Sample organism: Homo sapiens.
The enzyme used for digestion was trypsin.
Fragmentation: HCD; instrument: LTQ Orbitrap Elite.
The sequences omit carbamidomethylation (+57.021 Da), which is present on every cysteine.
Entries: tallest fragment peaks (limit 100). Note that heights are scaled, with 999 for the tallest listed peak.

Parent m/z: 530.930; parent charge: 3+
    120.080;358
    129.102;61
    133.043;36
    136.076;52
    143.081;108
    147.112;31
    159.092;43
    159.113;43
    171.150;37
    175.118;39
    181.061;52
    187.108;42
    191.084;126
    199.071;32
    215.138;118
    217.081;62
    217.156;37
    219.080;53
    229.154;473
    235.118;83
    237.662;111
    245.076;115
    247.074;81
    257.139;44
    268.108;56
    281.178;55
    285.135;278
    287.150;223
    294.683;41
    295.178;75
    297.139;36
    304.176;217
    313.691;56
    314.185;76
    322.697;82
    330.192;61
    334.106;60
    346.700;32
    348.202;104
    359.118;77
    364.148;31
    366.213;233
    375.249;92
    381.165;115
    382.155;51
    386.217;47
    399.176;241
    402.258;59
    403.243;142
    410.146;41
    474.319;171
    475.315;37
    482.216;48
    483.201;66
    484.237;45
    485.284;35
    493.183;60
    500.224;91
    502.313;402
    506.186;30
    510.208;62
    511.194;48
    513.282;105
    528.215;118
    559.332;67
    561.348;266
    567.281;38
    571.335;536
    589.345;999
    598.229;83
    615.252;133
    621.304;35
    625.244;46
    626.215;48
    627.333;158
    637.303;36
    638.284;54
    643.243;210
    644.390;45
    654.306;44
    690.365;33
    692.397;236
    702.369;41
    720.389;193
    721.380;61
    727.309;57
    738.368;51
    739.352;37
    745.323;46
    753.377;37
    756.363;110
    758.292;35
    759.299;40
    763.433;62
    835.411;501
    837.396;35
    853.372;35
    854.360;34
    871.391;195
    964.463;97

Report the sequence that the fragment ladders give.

Precursor m/z 530.930, charge 3+, neutral mass 1589.768 Da.

Beginning at water plus a proton (19.018), read the y ions from the C-terminus:
y2 229.154: +210.136 = a gap consistent with L/I + P
y3 366.213: +137.059 = H
y4 513.282: +147.069 = F
y5 627.333: +114.051 = N
y6 756.363: +129.030 = E
y7 871.391: +115.028 = D
What is left from the last y ion to MH+: 719.38 = an open gap

b series | from N-terminus | start H+ (1.007):
b2 304.176: +303.169 = a gap consistent with F + R
b3 403.243: +99.067 = V
b4 502.313: +99.070 = V
b5 589.345: +87.032 = S
b6 720.389: +131.044 = M
b7 835.411: +115.022 = D
b8 964.463: +129.052 = E

Result: <303.169>VVSMDENFH<210.136>, incomplete where a mass is shown.

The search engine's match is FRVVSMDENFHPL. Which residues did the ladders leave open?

303.169: FR, 303.170 by calculation
210.136: PL, 210.137 by calculation
Total: 1589.766 Da calculated, 1589.768 Da from the precursor.

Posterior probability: 99%
Labelled peaks:
120.080,Imm-F
159.113,int(VS-CO)
187.108,int(VS)
191.084,int(SM-CO)
217.081,int(DE-CO)
219.080,int(SM)
229.154,y2
235.118,int(HP)
245.076,int(DE)
247.074,int(MD)
257.139,int(FH-CO)
285.135,int(FH)
287.150,b2-NH3
295.178,b5 2+
304.176,b2
334.106,int(SMD)
348.202,y3-H2O
359.118,int(DEN)
366.213,y3
375.249,a3
386.217,b3-NH3
399.176,int(NFH)
403.243,b3
474.319,a4
485.284,b4-NH3
502.313,b4
506.186,int(DENF)
513.282,y4
561.348,a5
571.335,b5-H2O
589.345,b5
627.333,y5
702.369,b6-H2O
720.389,b6
738.368,y6-H2O
739.352,y6-NH3
756.363,y6
835.411,b7
853.372,y7-H2O
854.360,y7-NH3
871.391,y7
964.463,b8